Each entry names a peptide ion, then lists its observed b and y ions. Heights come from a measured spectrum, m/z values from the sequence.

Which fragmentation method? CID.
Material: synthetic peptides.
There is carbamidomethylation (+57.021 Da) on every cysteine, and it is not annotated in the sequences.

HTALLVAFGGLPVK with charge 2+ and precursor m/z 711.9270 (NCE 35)
```text
589.340: 1000 (b12++)
1184.740: 577 (y12)
887.535: 571 (y9)
788.466: 511 (y8)
1177.673: 490 (b12)
1080.620: 398 (b11)
1000.619: 383 (y10)
343.234: 344 (y3)
1276.741: 298 (b13)
635.388: 272 (b6)
570.361: 252 (y6)
1113.703: 240 (y11)
536.319: 234 (b5)
717.429: 219 (y7)
239.114: 182 (b2)
1285.788: 170 (y13)
853.493: 156 (b8)
423.235: 139 (b4)
967.536: 115 (b10)
910.515: 104 (b9)
456.318: 84 (y4)
513.340: 78 (y5)
557.355: 74 (y11++)
310.151: 67 (b3)
638.874: 49 (b13++)
484.272: 25 (b10++)
540.814: 20 (b11++)
643.398: 19 (y13++)
427.250: 17 (b8++)
246.181: 14 (y2)
455.761: 13 (b9++)
444.271: 9 (y9++)
359.218: 5 (y7++)
706.425: 3 (b7)
```

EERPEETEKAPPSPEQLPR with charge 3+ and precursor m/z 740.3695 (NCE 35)
```text
510.777: 1000 (y9++)
1020.547: 356 (y9)
1199.554: 231 (b10)
923.495: 186 (y8)
600.281: 167 (b10++)
512.246: 119 (b4)
1000.422: 99 (b8)
697.333: 93 (b12++)
648.807: 85 (b11++)
1022.995: 72 (b18++)
1128.517: 68 (b9)
1091.584: 66 (y10)
462.251: 63 (y8++)
826.442: 52 (y7)
641.289: 51 (b5)
513.314: 51 (y4)
546.296: 41 (y10++)
370.208: 41 (y6++)
770.332: 37 (b6)
871.379: 34 (b7)
725.388: 32 (y13++)
610.343: 31 (y11++)
674.865: 26 (y12++)
853.897: 24 (b15++)
415.194: 23 (b3)
642.357: 21 (y5)
789.910: 19 (y14++)
854.431: 18 (y15++)
974.468: 17 (b17++)
902.957: 16 (y16++)
564.762: 15 (b9++)
1045.529: 13 (y18++)
272.172: 12 (y2)
413.725: 11 (y7++)
500.715: 9 (b8++)
385.256: 8 (y3)
981.008: 7 (y17++)
1219.679: 6 (y11)
259.092: 6 (b2)
917.926: 5 (b16++)
436.193: 4 (b7++)
321.148: 3 (b5++)
321.682: 3 (y5++)
1296.607: 3 (b11)
257.161: 1 (y4++)
739.410: 1 (y6)
1480.691: 1 (b13)
740.849: 1 (b13++)
```

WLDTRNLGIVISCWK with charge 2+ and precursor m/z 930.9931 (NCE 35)
```text
723.898: 1000 (y12++)
899.473: 507 (b7)
1281.731: 481 (b11)
1168.647: 366 (b10)
580.255: 360 (y4)
1069.579: 324 (b9)
792.407: 301 (y6)
693.339: 244 (y5)
781.411: 171 (y13++)
962.513: 132 (y8)
493.223: 128 (y3)
857.940: 120 (b14++)
672.346: 117 (b5)
786.389: 116 (b6)
1528.794: 107 (b13)
1368.763: 93 (b12)
333.192: 81 (y2)
905.491: 74 (y7)
956.495: 69 (b8)
1189.640: 66 (y10)
1345.741: 61 (y11)
1714.873: 60 (b14)
673.374: 45 (y11++)
584.827: 44 (b10++)
1075.597: 42 (y9)
595.324: 40 (y10++)
535.293: 36 (b9++)
516.245: 31 (b4)
1446.789: 30 (y12)
478.751: 26 (b8++)
415.198: 23 (b3)
641.369: 22 (b11++)
538.302: 19 (y9++)
1561.816: 18 (y13)
300.171: 16 (b2)
453.249: 14 (y7++)
450.240: 6 (b7++)
```